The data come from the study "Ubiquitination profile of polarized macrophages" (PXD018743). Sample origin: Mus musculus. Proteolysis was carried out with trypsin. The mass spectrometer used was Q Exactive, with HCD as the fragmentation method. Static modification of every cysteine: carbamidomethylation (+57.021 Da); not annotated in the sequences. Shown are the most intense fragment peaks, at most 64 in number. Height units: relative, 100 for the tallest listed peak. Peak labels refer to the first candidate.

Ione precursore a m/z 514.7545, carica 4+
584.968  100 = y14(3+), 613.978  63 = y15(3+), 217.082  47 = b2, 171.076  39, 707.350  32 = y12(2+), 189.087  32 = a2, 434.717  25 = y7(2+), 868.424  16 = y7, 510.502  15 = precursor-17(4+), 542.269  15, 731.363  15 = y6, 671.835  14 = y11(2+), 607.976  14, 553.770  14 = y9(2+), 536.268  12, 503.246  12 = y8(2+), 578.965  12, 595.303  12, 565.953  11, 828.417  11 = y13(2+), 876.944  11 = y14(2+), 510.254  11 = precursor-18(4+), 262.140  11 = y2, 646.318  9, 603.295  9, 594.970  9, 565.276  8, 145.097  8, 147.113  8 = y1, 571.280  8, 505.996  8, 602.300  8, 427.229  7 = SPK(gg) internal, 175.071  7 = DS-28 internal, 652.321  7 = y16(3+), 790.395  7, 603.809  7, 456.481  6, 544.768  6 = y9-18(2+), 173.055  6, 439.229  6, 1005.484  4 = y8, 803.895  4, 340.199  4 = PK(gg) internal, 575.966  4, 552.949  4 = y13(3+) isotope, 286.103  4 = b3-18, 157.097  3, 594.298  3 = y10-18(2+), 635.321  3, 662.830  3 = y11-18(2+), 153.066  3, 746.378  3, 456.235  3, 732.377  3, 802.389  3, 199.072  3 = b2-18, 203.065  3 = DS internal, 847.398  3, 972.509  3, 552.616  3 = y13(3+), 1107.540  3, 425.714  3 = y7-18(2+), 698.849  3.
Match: TDSPK(gg)AHVTHHSRPEDK
Reliability: 99%
Monoisotopic mass: 2054.9882 Da | Matched intensity: 66% | Bonds covered: 12 of 16 | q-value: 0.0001